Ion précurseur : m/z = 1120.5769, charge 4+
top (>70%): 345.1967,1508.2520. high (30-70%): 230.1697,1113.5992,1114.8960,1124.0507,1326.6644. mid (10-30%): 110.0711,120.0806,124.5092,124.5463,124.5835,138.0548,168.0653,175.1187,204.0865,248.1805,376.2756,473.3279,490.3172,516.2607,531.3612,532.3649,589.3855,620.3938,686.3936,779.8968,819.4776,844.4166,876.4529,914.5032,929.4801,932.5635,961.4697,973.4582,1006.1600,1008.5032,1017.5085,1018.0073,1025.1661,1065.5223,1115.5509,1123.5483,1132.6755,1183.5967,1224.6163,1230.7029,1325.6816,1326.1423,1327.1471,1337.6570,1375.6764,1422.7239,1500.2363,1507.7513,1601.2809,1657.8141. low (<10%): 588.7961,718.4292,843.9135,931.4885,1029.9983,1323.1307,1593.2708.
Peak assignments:
ion	m/z
y1 +K[TMT6plex]	376.2756
y2 +N	490.3172
y3 +V	589.3855
y4 +E	718.4292
y5 +T	819.4776
y6 +L	932.5635
y8 +SL	1132.6755
b23(2+)	1326.1423
b24(2+) +V	1375.6764
b28-18(2+)	1601.2809
imm H	110.0711
imm F	120.0806
cleaved tag	230.1697
Match: [TMT6plex]-GTTASQMAQALALDK[TMT6plex]C[Carbamidomethyl]SGN[Deamidated]GGGDVHQGFQSLLTEVNK[TMT6plex]
Est. probability: 70%
Precursor neutral mass: 4478.278 Da

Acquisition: The biological material was derived from Mus musculus. The sample: strain: C57BL/6N; sex: male and female mixed in TMT set. The enzyme used for digestion was trypsin. Data were collected with HCD fragmentation on Orbitrap Exploris 240.